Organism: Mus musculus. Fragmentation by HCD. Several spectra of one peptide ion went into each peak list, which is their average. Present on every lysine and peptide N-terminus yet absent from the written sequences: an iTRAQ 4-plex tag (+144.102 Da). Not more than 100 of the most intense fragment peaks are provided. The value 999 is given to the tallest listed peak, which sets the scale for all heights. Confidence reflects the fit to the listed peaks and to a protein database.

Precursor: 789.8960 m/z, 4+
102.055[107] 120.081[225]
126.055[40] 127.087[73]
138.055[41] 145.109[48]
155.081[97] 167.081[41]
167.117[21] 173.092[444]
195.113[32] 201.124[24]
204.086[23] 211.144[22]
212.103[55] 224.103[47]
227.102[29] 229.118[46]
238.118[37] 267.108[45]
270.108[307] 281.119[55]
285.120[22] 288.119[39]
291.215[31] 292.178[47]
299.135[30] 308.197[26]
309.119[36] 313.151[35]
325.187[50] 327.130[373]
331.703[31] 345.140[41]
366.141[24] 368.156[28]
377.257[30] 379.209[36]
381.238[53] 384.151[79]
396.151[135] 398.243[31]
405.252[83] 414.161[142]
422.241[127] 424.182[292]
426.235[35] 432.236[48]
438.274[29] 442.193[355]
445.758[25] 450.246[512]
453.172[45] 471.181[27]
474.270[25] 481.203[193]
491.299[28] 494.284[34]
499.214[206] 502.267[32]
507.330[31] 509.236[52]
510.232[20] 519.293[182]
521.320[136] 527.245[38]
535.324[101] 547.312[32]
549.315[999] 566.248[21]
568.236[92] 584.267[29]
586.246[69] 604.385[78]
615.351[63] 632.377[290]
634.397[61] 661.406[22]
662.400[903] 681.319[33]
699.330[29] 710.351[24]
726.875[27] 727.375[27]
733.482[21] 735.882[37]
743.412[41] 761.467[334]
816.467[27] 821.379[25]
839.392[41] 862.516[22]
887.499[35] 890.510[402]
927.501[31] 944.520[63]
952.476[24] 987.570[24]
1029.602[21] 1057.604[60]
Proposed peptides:
- FSAVLVEPPPLNLPSAGLSS[Phospho]QELSGPGDGP - 0.35
- FSAVLVEPPPLNLPSAGLS[Phospho]SQELSGPGDGP - 0.35
- FSAVLVEPPPLNLPS[Phospho]AGLSSQELSGPGDGP - 0.25
The site of the modification is ambiguous.
Labelled peaks (top candidate): 549.315: b4 | 662.400: b5 | 450.246: b3 | 173.092: y2 | 890.510: b7 | 327.130: y4-H2O | 442.193: y5 | 761.467: b6 | 270.108: y3-H2O | 424.182: y5-H2O | 632.377: PPPLNL internal | 120.081: Imm-F | 499.214: y6 | 481.203: y6-H2O | 519.293: PPPLN internal | 521.320: a4 | 422.241: PPLN internal | 102.055: Imm-E | 535.324: PPLNL internal | 155.081: y2-H2O | 568.236: y7-H2O | 405.252: PPPL internal | 586.246: y7 | 634.397: a5 | 212.103: GPG internal | 325.187: PLN internal | 432.236: b3-H2O | 145.109: whole tag | 292.178: b1 | 229.118: VE internal | 345.140: y4 | 288.119: y3 | 379.209: b2 | 313.151: PSAG internal | 426.235: PSAGL internal | 681.319: y8-H2O | 195.113: PP internal | 299.135: SGPG internal | 438.274: PLNL internal | 699.330: y8 | 227.102: EP internal | 308.197: PPL internal | 201.124: LS internal | 987.570: b8 | 862.516: a7 | 211.144: PL internal | 167.117: PP-CO internal | 733.482: a6